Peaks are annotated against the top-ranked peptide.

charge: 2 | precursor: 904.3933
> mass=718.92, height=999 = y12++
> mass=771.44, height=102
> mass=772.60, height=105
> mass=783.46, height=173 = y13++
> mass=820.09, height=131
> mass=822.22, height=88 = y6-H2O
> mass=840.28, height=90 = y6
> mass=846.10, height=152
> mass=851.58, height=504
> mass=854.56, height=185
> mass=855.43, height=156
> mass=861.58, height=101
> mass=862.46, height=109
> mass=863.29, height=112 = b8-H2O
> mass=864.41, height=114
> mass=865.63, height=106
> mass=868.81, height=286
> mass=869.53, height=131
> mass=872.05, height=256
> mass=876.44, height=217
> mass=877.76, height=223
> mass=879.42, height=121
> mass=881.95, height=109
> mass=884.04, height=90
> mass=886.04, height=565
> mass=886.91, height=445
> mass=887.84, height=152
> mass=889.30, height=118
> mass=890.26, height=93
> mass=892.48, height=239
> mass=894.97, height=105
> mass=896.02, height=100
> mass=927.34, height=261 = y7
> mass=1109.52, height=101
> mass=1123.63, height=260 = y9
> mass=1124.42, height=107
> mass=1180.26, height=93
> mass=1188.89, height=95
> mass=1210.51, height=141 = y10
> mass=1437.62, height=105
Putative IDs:
1) ELEPESPVSQC(+57.02)DFDR (confidence 90%)
Mods: carbamidomethylation on C11
Molecular formula: C75H114N20O30S
Calculated mass: 1806.7730 Da
Precursor mass error: -0.6 ppm
Share of listed intensity explained: 28%
Bonds covered: 6 of 14
Precursor neutral mass: 1806.772 Da
Order not shown by the fragments: E1-L2, P4-E5, P7-V8, Q10-R15

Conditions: Proteins were digested with trypsin. MS2 fragmentation method: CID. Low-resolution MS/MS; allow 0.5 m/z on fragment masses.